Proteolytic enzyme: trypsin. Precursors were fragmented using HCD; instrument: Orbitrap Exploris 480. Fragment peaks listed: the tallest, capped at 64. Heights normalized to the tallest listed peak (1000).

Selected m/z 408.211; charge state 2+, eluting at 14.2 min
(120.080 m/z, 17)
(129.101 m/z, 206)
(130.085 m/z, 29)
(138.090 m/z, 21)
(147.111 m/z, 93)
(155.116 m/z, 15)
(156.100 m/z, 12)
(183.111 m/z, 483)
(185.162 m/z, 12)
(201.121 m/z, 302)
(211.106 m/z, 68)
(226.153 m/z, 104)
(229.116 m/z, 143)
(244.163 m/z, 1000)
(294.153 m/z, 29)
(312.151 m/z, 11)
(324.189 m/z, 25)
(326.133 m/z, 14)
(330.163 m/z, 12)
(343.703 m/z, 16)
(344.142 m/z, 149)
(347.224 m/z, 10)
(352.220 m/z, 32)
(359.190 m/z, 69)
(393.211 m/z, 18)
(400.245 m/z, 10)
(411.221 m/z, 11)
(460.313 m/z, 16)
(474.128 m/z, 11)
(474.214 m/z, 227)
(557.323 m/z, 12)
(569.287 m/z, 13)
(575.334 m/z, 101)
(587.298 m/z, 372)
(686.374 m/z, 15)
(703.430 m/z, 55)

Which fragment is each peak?
147.11 -> y1 +K, 244.16 -> y2 +P, 359.19 -> y3 +D, 474.21 -> y4 +D, 587.30 -> y5 +L, 294.15 -> y5²⁺, 229.12 -> b2 +EV, 129.10 -> y1-H2O, 130.09 -> y1-NH3, 226.15 -> y2-H2O, 569.29 -> y5-H2O, 211.11 -> b2-H2O, 324.19 -> b3-H2O, 201.12 -> a2, 344.14 -> int(LDD)

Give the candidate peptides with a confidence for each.
EVLDDPK
Conf.: very strong

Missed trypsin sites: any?
None present.